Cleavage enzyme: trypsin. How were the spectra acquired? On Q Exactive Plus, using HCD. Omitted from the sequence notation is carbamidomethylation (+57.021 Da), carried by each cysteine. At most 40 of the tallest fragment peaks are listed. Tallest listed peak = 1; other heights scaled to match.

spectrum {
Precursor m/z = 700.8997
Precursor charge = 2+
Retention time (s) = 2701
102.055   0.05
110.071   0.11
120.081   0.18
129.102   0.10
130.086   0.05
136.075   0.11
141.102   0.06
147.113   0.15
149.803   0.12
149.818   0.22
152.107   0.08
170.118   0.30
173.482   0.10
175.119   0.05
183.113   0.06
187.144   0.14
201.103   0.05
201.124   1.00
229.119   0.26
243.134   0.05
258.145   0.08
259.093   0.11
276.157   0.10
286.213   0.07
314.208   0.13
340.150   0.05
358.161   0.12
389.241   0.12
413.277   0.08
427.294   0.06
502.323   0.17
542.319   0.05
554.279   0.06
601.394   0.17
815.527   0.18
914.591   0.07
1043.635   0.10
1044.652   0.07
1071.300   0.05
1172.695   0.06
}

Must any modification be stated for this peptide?
Yes, the peptide carries hydroxyisobutyrylation on K6.

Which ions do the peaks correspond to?
y1+ +K 147.113 | y2+ +E 276.157 | y3+ +L 389.241 | y4+ +L 502.323 | y5+ +V 601.394 | y6+ +K(hib) 815.527 | y7+ +V 914.591 | y8+ +E 1043.635 | y9+ +E 1172.695 | b2+ +DL 229.119 | b3+ +E 358.161 | y1-H2O+ 129.102 | y1-NH3+ 130.086 | y2-H2O+ 258.145 | b3-H2O+ 340.150 | a2+ 201.124 | internal LE 243.134 | internal EE 259.093 | internal VK(hib)-CO 286.213 | internal VK(hib) 314.208 | internal VK(hib)V 413.277 | internal K(hib)VL 427.294 | internal EVK(hib)V 542.319 | E immonium 102.055

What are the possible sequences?
1. DLEEVK(hib)VLLEK: good